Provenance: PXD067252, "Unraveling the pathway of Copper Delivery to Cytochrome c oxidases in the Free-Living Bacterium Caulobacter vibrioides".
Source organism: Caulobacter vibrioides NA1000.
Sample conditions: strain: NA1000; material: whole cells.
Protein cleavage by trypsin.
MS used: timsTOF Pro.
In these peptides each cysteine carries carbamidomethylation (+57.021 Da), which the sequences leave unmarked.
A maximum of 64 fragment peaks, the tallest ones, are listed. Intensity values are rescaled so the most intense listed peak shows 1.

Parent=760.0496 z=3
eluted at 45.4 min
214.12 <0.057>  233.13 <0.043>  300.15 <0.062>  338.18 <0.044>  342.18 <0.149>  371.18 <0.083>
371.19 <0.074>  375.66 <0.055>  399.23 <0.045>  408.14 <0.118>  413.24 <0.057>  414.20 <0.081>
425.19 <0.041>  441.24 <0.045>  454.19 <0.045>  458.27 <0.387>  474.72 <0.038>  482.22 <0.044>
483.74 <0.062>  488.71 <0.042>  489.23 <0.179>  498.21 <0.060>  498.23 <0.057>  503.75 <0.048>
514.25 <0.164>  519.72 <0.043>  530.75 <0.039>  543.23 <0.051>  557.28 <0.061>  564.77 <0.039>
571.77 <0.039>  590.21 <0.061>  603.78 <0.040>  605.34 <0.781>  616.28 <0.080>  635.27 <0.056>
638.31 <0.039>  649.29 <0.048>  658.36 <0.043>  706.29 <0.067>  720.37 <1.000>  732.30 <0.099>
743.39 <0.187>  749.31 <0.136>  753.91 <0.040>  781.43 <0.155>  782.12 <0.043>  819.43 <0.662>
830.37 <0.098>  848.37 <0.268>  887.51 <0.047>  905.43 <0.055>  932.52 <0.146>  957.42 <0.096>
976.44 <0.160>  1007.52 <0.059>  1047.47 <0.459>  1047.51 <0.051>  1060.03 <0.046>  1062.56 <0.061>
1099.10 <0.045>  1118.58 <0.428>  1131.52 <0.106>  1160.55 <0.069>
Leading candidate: AAAQYEDVQAIGELVDFPSVR
Reliability: very strong, 99%
Chemical formula: C101H156N26O34; Calculated monoisotopic mass: 2277.1277 Da; Precursor mass error: -0.3 ppm; Matched intensity: 66%; Bond coverage: 12 of 20; Precursor neutral mass: 2277.127 Da
Fragment matches:
y6: 720.37
y5: 605.34
y7: 819.43
b10: 1047.47
y10: 1118.58
y4: 458.27
b8: 848.37
b9: 976.44
b4: 342.18
y8: 932.52
b7: 749.31
YED internal: 408.14
b8-H2O: 830.37
DVQA internal: 414.20
b6-H2O: 616.28
AIGE internal: 371.19
b11: 1160.55
b3: 214.12
IGEL internal: 413.24
y19-NH3^2: 1060.03
y4-NH3: 441.24